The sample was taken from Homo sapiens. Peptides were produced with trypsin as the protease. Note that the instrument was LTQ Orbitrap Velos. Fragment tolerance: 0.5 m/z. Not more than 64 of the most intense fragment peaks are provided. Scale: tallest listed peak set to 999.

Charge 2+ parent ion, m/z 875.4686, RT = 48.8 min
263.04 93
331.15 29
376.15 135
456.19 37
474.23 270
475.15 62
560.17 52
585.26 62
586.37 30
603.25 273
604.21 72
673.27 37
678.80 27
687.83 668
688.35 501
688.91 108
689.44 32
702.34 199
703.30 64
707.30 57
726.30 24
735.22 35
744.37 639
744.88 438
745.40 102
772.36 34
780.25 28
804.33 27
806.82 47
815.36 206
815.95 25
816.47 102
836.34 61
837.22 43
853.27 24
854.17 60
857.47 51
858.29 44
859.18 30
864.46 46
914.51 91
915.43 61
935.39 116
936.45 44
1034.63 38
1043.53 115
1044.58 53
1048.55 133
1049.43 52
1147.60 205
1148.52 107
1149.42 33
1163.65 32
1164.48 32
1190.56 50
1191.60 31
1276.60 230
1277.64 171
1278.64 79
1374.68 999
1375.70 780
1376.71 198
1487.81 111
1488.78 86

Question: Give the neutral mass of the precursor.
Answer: 1748.923 Da, where the mass equals 2 times (m/z − 1.00728).

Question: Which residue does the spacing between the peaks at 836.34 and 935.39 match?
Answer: The step is 99.05; valine (V) has residue mass 99.07 and matches it.

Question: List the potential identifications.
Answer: YVLPSFEVIVEPTEK 99%

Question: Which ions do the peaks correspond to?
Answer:
y4+	474.23
y5+	603.25
y6+	702.34
y7+	815.36
y8+	914.51
y9+	1043.53
y10+	1190.56
y11+	1277.64
y12+	1374.68
y12++	687.83
y13+	1487.81
y13++	744.37
b2+	263.04
b3+	376.15
b5+	560.17
b6+	707.30
b7+	836.34
b8+	935.39
b9+	1048.55
b10+	1147.60
b11+	1276.60
y5-H2O+	585.26
y4+ isotope	475.15
y5-H2O+ isotope	586.37
y5+ isotope	604.21
y6+ isotope	703.30
y8+ isotope	915.43
b8+ isotope	936.45
y9+ isotope	1044.58
b9+ isotope	1049.43
b10+ isotope	1148.52
y10+ isotope	1191.60
y11+ isotope	1278.64
y12+ isotope	1375.70
y13+ isotope	1488.78

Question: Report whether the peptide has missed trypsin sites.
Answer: Zero missed sites.